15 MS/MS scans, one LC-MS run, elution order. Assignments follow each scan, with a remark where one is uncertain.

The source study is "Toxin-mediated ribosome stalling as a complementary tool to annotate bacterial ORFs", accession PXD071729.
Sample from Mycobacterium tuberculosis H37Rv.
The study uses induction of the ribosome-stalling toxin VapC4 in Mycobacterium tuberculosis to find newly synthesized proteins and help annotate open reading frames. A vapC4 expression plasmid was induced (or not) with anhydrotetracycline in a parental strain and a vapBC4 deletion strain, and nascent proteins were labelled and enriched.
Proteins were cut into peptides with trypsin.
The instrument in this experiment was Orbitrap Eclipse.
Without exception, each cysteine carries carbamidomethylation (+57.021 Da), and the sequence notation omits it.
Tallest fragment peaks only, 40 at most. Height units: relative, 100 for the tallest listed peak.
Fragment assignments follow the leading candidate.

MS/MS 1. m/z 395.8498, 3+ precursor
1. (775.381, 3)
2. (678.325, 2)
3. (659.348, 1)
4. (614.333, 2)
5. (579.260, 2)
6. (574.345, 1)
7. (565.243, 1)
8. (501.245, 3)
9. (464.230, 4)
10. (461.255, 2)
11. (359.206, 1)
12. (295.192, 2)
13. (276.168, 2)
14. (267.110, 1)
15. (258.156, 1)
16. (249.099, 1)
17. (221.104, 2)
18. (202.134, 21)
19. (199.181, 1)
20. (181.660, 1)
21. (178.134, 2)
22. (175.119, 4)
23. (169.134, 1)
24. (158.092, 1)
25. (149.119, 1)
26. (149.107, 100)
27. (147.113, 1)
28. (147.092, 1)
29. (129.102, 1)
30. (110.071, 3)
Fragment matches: 175.12 is y1 +R | 276.17 is y2 +T | 464.23 is y4 +GM | 579.26 is y5 +D | 678.33 is y6 +V | 775.38 is y7 +P | 158.09 is y1-NH3 | 258.16 is y2-H2O | 110.07 is imm(H)
Call: GSEHPVDGMTR
Certainty: 90%
Alternative assignments: none close
Molecular formula: C47H76N16O18S
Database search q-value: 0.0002
Neutral mass: 1184.528 Da
Stretches of unproven order: G1-H4, G8-M9

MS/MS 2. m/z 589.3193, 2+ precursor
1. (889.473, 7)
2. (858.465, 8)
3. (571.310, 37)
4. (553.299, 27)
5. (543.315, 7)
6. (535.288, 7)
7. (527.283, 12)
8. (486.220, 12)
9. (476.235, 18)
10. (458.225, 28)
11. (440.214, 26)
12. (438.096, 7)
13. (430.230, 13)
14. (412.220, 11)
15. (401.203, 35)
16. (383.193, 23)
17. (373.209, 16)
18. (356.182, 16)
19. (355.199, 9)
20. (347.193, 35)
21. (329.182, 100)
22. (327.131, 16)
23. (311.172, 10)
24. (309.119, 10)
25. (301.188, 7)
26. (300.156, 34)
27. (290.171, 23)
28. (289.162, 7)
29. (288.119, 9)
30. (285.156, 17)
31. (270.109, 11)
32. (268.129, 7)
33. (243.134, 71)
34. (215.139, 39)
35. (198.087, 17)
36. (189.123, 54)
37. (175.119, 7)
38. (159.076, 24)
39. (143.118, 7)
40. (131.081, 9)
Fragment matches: 175.12 is y1 +R | 289.16 is y2 +N | 858.47 is y7 | 889.47 is b7
Call: YRDLVIENR
Certainty: 90%
Alternative assignments: none close
Molecular formula: C51H84N16O16
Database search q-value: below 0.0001
Neutral mass: 1176.624 Da
Stretches of unproven order: Y1-R2, D3-E7

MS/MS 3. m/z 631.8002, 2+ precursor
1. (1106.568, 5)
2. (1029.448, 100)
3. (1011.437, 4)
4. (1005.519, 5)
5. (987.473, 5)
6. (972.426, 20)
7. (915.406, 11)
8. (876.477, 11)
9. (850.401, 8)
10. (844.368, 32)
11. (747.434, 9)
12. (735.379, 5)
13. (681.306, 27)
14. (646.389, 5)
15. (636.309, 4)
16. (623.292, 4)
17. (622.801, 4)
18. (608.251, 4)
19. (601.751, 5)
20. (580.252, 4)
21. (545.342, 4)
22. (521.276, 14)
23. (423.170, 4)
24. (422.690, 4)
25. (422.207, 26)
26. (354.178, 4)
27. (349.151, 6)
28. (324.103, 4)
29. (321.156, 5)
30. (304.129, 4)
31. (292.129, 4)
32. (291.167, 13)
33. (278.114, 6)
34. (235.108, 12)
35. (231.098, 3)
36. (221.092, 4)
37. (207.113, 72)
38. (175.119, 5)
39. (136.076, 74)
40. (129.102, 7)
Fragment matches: 175.12 is y1 +R | 636.31 is y5 | 735.38 is y6 +V | 850.40 is y7 +D | 987.47 is y8 +H | 681.31 is b6-NH3 | 622.80 is p-H2O^2 | 623.29 is p-NH3^2
Call: QFHDVAENFR
Certainty: 90%
Alternative assignments: none close
Molecular formula: C56H79N17O17
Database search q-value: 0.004
Neutral mass: 1261.586 Da
Stretches of unproven order: Q1-F2, A6-F9
Further peaks fit a co-eluting peptide: AYGGAYCVMGSK (2+), giving 235.11 is b2 | 291.17 is y3 | 292.13 is b3 | 349.15 is b4 | 422.21 is y4 | 521.28 is y5 | 844.37 is y7 | 915.41 is y8 | 972.43 is y9 | 1029.45 is y10

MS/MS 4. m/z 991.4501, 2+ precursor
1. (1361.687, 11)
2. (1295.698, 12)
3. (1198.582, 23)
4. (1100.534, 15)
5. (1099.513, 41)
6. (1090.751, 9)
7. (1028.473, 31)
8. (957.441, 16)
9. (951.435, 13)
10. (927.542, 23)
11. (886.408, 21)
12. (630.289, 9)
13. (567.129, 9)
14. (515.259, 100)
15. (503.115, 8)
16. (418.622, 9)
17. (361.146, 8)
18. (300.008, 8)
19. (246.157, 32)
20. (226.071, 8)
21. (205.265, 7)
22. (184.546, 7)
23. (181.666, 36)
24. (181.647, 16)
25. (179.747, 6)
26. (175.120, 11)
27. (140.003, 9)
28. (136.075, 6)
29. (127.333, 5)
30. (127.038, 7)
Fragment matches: 175.12 is y1 +R | 246.16 is y2 +A | 515.26 is y5 +PGD | 630.29 is y6 +D | 886.41 is y9 +GQA | 957.44 is y10 +A | 1028.47 is y11 +A | 1099.51 is y12 +A | 1198.58 is y13 +V | 136.08 is imm(Y)
Call: ALDSM(ox)SYVAAAGQADPGDAR
Certainty: 90%
Alternative assignments: none close
Molecular formula: C81H128N24O32S
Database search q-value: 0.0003
Neutral mass: 1980.886 Da
Stretches of unproven order: A1-Y7, G12-A14, P16-D18

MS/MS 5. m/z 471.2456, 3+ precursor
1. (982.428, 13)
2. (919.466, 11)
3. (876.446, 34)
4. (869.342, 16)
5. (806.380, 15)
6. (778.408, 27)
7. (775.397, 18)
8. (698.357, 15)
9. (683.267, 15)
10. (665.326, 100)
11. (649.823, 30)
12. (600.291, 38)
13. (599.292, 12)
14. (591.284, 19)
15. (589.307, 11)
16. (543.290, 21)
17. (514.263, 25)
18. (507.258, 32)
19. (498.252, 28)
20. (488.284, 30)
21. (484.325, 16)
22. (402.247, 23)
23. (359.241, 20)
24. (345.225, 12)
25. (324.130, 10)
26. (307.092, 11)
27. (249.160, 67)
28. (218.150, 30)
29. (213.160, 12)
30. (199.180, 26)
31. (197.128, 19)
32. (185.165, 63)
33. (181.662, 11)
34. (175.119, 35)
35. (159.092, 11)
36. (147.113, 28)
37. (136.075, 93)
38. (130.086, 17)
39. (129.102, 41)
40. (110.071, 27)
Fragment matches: 147.11 is y1 +K | 218.15 is y2 +A | 775.40 is y6 | 876.45 is y7 +T | 507.26 is y8^2 +H | 600.29 is y10^2 +GE | 649.82 is y11^2 +V | 213.16 is b2 +LV | 129.10 is y1-H2O | 130.09 is y1-NH3 | 498.25 is y8-H2O^2 | 591.28 is y10-H2O^2 | 185.17 is a2 | 324.13 is internal-GEH | 110.07 is imm(H) | 159.09 is imm(W)
Call: LVGEHTEEWLAK
Certainty: 99%
Alternative assignments: none close
Molecular formula: C64H98N16O20
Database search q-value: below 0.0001
Neutral mass: 1410.715 Da
Stretches of unproven order: G3-E4, E7-L10

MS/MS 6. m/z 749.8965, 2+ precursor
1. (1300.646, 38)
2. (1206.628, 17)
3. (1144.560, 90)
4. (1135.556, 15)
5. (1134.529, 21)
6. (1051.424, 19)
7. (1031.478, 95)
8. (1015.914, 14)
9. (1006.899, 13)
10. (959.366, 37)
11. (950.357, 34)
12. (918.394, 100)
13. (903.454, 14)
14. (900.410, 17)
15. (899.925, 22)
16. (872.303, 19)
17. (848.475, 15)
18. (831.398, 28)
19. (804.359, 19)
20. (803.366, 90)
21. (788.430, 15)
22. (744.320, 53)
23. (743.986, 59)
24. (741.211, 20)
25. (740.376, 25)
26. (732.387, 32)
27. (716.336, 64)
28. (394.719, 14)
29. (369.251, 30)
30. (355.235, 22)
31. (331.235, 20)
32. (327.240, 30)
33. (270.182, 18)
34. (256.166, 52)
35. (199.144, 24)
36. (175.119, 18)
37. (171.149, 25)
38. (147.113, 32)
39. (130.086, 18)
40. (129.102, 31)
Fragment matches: 175.12 is y1 +R | 716.34 is y7 | 803.37 is y8 +S | 918.39 is y9 +D | 1031.48 is y10 +L | 1144.56 is y11 +L | 1300.65 is y13 +GV | 199.14 is b2 +VV | 256.17 is b3 +G | 355.24 is b4 +V | 171.15 is a2 | 327.24 is a4 | 270.18 is internal-GVL | 369.25 is internal-VGVL
Call: VVGVLLDSPGSGQDR
Certainty: 99%
Alternative assignments: none close
Molecular formula: C63H107N19O23
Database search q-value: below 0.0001
Neutral mass: 1497.778 Da
Stretches of unproven order: P9-D14
Further peaks fit a co-eluting peptide: ECCHGDLLECADDRADLAK (3+), giving 147.11 is y1 | 331.24 is y3 | 788.43 is y7 | 872.30 is b7 | 903.45 is y8 | 1134.53 is y10

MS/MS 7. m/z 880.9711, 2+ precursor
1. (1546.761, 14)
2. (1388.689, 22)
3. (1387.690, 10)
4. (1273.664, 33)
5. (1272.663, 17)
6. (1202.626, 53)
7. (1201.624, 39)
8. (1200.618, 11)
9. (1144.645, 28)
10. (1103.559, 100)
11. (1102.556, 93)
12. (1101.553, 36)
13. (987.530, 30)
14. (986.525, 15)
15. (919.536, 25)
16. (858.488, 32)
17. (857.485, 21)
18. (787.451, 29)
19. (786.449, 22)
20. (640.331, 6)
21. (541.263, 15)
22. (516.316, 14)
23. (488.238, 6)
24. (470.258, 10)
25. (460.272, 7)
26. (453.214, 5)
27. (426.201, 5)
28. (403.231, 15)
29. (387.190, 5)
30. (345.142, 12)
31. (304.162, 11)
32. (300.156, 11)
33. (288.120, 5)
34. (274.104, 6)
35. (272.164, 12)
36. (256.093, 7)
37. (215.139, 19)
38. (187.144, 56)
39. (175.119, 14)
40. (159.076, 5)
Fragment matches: 175.12 is y1 +R | 919.54 is y9 | 460.27 is y9^2 | 1144.65 is y11 +PQ | 300.16 is b3 +(ac)-TVG | 470.26 is b5 +LG | 403.23 is y8-NH3^2 | 1273.66 is y12-H2O | 215.14 is a2 | 272.16 is a3
Call: (ac)-TVGLGM(ox)PQPPAPTLAPR
Certainty: 90%
Alternative assignments: none close
Molecular formula: C78H129N21O23S
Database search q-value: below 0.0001
Neutral mass: 1759.928 Da
Stretches of unproven order: T1-G3, L4-G5, P7-Q8, P9-P16
Further peaks fit a co-eluting peptide: TLGTDAVDEAGNVIVER (2+), giving 304.16 is y2 | 488.24 is b5 | 516.32 is y4 | 786.45 is y7 | 857.49 is y8 | 986.53 is y9 | 1101.55 is y10 | 1200.62 is y11

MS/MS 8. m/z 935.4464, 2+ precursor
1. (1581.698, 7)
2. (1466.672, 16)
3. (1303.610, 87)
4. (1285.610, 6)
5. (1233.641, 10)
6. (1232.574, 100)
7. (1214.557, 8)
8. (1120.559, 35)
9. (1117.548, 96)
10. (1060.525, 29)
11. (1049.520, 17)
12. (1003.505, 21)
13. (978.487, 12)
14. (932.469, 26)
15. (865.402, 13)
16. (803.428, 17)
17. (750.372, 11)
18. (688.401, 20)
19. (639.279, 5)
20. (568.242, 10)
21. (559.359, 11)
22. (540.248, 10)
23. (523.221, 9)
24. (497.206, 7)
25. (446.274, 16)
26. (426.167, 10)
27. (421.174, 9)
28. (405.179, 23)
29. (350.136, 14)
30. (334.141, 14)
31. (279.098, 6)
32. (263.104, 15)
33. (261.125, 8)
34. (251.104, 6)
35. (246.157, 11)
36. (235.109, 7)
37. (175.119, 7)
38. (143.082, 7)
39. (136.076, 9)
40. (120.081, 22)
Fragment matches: 175.12 is y1 +R | 750.37 is y7 | 865.40 is y8 +D | 978.49 is y9 +I | 1049.52 is y10 +A | 1120.56 is y11 +A | 1233.64 is y12 +I | 120.08 is imm(F)
Call: AESSDFIAAIDQGTTSTR
Certainty: 90%
Alternative assignments: none close
Molecular formula: C77H124N22O32
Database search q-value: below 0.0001
Neutral mass: 1868.878 Da
Stretches of unproven order: A1-F6, Q12-T17
Further peaks fit a co-eluting peptide: AAFDYADGGAEDELSIAR (2+), giving 143.08 is b2 | 246.16 is y2 | 405.18 is b4 | 446.27 is y4 | 559.36 is y5 | 568.24 is b5 | 639.28 is b6 | 688.40 is y6 | 803.43 is y7 | 932.47 is y8 | 1003.51 is y9 | 1060.53 is y10 | 1117.55 is y11 | 1232.57 is y12 | 1303.61 is y13 | 1466.67 is y14 | 1581.70 is y15

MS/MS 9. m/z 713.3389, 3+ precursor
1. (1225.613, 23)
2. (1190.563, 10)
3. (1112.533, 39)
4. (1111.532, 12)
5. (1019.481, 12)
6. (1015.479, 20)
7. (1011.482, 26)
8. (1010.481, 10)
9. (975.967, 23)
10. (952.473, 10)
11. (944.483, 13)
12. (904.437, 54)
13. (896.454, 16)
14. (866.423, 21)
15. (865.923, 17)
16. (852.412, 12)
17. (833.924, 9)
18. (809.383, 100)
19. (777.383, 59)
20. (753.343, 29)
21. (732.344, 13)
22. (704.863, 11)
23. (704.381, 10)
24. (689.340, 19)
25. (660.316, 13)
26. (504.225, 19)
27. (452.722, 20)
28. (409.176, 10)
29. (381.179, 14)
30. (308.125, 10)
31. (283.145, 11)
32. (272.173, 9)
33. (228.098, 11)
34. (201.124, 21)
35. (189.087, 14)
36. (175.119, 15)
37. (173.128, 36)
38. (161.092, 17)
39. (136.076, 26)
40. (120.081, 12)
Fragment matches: 175.12 is y1 +R | 272.17 is y2 +P | 660.32 is y5 +CEV | 904.44 is y7 +PF | 452.72 is y7^2 | 1190.56 is y10 +TGQ | 1015.48 is y8-NH3 | 283.15 is a2 | 120.08 is imm(F) | 136.08 is imm(Y)
Call: YFENPTPVTGQPFCEVPR
Certainty: 90%
Alternative assignments: none close
Molecular formula: C97H140N24O29S
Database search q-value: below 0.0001
Neutral mass: 2136.995 Da
Stretches of unproven order: Y1-V8, T9-Q11, P12-F13, C14-V16

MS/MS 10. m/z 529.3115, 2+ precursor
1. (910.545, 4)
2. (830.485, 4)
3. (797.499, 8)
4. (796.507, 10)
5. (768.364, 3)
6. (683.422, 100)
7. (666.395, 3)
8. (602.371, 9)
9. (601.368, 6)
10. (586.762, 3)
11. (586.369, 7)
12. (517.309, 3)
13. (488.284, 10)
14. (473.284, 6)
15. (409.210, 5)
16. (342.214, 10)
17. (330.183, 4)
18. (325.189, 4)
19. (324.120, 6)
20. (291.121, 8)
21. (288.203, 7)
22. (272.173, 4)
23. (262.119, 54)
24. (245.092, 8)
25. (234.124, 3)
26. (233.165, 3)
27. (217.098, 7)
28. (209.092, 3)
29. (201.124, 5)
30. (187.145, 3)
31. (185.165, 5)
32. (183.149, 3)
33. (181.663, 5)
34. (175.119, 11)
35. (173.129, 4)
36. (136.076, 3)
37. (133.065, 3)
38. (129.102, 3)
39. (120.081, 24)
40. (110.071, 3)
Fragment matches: 175.12 is y1 +R | 473.28 is y4 +NIA | 586.37 is y5 +I | 683.42 is y6 +P | 342.21 is y6^2 | 796.51 is y7 +I | 910.55 is y8 +N | 262.12 is b2 +FN | 666.40 is y6-NH3 | 245.09 is b2-NH3 | 234.12 is a2 | 325.19 is internal-NIP | 120.08 is imm(F)
Call: FNIPINIAR
Certainty: 99%
Alternative assignments: none close
Molecular formula: C49H80N14O12
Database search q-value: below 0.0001
Neutral mass: 1056.608 Da
Stretches of unproven order: N6-A8

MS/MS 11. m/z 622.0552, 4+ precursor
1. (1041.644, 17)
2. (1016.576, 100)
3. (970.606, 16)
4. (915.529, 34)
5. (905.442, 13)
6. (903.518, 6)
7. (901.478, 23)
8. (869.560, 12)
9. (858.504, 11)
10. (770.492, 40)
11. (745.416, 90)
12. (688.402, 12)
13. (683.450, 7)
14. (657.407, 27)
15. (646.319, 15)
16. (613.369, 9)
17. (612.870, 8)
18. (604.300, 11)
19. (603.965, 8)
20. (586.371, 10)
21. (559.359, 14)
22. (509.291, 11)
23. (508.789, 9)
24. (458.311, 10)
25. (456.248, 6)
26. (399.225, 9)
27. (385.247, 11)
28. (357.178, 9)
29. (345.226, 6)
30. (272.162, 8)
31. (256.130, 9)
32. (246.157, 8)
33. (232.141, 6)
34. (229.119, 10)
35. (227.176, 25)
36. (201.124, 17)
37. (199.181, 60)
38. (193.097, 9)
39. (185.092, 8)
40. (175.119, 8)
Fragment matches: 175.12 is y1 +R | 905.44 is y17^2 | 603.97 is y17^3 | 456.25 is y4-H2O | 193.10 is a2 | 604.30 is y17^3 M+1
Call: GYAPSSIPADGSYHVGALMHDALR
Certainty: 60%
Alternative assignments: none close
Neutral mass: 2484.192 Da
Further peaks fit a co-eluting peptide: LITGIGETLLGR (2+), giving 227.18 is b2 | 232.14 is y2 | 345.23 is y3 | 385.25 is b4 | 458.31 is y4 | 559.36 is y5 | 688.40 is y6 | 745.42 is y7 | 858.50 is y8 | 915.53 is y9 | 1016.58 is y10

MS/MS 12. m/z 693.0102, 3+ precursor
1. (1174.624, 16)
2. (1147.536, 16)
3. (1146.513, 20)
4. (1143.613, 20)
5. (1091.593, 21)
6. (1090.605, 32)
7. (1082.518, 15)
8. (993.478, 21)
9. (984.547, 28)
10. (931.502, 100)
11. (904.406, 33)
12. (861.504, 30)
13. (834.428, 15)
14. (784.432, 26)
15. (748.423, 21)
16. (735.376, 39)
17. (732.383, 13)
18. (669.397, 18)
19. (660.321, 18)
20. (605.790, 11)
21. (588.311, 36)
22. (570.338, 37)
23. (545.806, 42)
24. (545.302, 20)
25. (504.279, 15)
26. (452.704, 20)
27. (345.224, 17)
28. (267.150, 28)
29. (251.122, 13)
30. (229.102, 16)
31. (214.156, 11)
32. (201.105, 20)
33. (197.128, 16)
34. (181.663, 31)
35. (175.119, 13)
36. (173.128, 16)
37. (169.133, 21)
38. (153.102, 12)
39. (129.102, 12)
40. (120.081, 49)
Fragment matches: 175.12 is y1 +R | 345.22 is y3 +GL | 588.31 is y6 +GAD | 735.38 is y7 +F | 931.50 is y9 +PV | 660.32 is b6 | 904.41 is b8 +PM(ox) | 452.70 is b8^2 | 1146.51 is b10 +LE | 120.08 is imm(F)
Call: RGPDFSPM(ox)LEPVFGADGLR
Certainty: 90%
Alternative assignments: none close
Molecular formula: C92H141N25O28S
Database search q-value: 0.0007
Neutral mass: 2076.009 Da
Stretches of unproven order: R1-S6, P7-M8, L9-E10, P11-V12, G14-D16, G17-L18
Further peaks fit a co-eluting peptide: VAAAGFDTM(ox)LVTVDVPVAGAR (3+), giving 570.34 is y6 | 784.43 is y8 | 984.55 is y10 | 993.48 is b10

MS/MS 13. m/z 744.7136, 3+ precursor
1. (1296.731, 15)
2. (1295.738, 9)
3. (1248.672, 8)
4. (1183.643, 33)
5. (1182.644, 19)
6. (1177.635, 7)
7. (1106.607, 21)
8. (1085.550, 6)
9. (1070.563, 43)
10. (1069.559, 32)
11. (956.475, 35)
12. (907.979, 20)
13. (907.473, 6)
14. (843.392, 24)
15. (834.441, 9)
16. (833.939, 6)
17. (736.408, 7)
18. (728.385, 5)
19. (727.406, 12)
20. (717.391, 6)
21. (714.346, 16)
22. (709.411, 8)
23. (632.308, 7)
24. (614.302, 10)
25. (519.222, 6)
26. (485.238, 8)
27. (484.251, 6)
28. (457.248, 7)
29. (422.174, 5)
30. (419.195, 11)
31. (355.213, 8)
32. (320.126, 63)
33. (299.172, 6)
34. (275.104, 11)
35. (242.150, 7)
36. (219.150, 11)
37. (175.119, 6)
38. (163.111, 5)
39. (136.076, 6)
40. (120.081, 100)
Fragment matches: 355.21 is y3 +HAK | 484.25 is y4 +E | 714.35 is y6 +TE | 843.39 is y7 +E | 956.48 is y8 +I | 1069.56 is y9 +L | 1182.64 is y10 +L | 1295.74 is y11 +L | 833.94 is y16^2 | 907.47 is y17^2 +F | 320.13 is b3 +DGF | 419.20 is b4 +V | 242.15 is internal-GAL | 299.17 is internal-GGAL | 120.08 is imm(F) | 834.44 is y16^2 M+1 | 1296.73 is y11 M+1
Call: DGFVFGEGGALLLIETEEHAK
Certainty: 99%
Alternative assignments: none close
Molecular formula: C101H154N24O33
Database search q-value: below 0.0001
Neutral mass: 2231.119 Da
Stretches of unproven order: D1-F3, G6-A10, T16-E17, H19-K21

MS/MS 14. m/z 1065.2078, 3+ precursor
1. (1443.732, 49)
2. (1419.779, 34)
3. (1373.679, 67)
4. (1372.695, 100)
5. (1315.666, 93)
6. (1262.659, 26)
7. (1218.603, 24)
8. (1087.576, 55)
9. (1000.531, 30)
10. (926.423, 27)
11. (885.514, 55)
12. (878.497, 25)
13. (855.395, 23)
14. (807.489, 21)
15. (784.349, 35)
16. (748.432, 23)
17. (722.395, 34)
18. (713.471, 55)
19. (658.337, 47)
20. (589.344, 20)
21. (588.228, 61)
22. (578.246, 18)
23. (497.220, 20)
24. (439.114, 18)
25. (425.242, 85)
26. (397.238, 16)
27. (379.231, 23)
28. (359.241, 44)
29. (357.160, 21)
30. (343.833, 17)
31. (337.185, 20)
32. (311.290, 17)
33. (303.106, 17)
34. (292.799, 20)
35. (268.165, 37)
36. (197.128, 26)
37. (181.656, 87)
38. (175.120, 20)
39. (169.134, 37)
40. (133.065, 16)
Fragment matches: 175.12 is y1 +R | 359.24 is y3 +AL | 713.47 is y7 | 885.51 is y9 +GD | 1000.53 is y10 +D | 1087.58 is y11 +S | 1218.60 is y12 +M | 1315.67 is y13 +P | 658.34 is y13^2 | 1372.70 is y14 +G | 1443.73 is y15 +A | 397.24 is b4 | 379.23 is b4-H2O | 878.50 is b9-H2O | 169.13 is internal-PV-CO | 197.13 is internal-PV | 268.17 is internal-APV | 357.16 is internal-PVC | 425.24 is internal-PVID | 588.23 is internal-PVCCA
Call: SLPVIDISAPVCCAPVAAGPMSDGDALAVALR
Certainty: 90%
Alternative assignments: none close
Molecular formula: C137H229N37O44S3
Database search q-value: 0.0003
Neutral mass: 3192.602 Da
Stretches of unproven order: S1-V4, I5-A17, G24-D25, A26-V29, A30-L31

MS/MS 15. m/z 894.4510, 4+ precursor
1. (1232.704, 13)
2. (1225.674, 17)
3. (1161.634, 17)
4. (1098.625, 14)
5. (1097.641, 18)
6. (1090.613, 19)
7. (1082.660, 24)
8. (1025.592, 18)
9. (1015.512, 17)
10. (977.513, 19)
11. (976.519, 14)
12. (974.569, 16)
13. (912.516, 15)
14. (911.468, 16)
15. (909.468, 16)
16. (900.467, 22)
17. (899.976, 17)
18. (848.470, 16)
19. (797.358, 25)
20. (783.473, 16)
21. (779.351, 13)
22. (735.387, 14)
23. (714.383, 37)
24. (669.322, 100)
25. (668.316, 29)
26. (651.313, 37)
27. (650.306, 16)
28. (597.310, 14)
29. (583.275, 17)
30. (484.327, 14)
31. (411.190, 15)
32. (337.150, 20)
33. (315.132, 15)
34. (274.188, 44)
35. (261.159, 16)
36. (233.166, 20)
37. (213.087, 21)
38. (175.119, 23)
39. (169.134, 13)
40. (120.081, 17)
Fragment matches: 175.12 is y1 +R | 274.19 is y2 +V | 714.38 is y6 | 900.47 is y8 +SV | 1015.51 is y9 +D | 797.36 is b7 | 337.15 is b3-NH3 | 779.35 is b7-H2O | 583.28 is internal-PVEEQ | 120.08 is imm(F)
Call: QPQSQPMPVEEQVVSIFLGTGGHLDSVPVEDVR
Certainty: 60%
Alternative assignments: none close
Neutral mass: 3573.775 Da